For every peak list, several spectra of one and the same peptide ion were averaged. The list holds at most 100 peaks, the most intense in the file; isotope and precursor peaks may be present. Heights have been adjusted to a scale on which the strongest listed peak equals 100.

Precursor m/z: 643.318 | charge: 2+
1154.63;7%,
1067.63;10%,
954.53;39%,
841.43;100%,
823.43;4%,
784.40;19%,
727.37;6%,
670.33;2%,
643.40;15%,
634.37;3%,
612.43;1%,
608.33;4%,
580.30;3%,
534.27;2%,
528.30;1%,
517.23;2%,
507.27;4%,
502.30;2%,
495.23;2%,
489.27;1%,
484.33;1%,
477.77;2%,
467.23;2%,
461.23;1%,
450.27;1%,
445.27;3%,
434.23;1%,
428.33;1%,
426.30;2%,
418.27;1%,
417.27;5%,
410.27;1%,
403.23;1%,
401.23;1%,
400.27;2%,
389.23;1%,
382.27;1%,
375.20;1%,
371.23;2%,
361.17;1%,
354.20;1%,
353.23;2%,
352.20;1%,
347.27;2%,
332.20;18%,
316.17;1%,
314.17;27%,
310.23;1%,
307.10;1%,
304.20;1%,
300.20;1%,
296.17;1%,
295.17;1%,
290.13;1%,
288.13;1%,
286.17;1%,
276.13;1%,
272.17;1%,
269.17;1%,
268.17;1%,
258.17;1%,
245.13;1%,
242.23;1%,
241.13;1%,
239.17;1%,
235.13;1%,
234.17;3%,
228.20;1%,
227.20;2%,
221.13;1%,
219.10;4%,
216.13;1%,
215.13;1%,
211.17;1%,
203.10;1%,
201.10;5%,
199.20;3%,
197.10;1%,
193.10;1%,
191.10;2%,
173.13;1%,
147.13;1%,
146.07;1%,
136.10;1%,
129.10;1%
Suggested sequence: MSLLGGGYC(cam)ISK, 99%
Modified residues: carbamidomethylation on C9
Share of listed intensity explained: 75%
Protein match: Retinol dehydrogenase 7 (Rdh7, P55006)
Stretches of unproven order: G7-Y8, S11-K12
Peak labels:
234.17	y2
347.27	y3
507.27	y4
727.37	y6
784.40	y7
841.43	y8
954.53	y9
477.77	y9^2
1067.63	y10
1154.63	y11
219.10	b2
332.20	b3
445.27	b4
823.43	y8-H2O
201.10	b2-H2O
314.17	b3-H2O
417.27	a4
634.37	parent-H2O^2

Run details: Derived from Rattus norvegicus. Fragment ions were generated by CID. Fragments were measured at unit resolution, so match them within 0.5 m/z.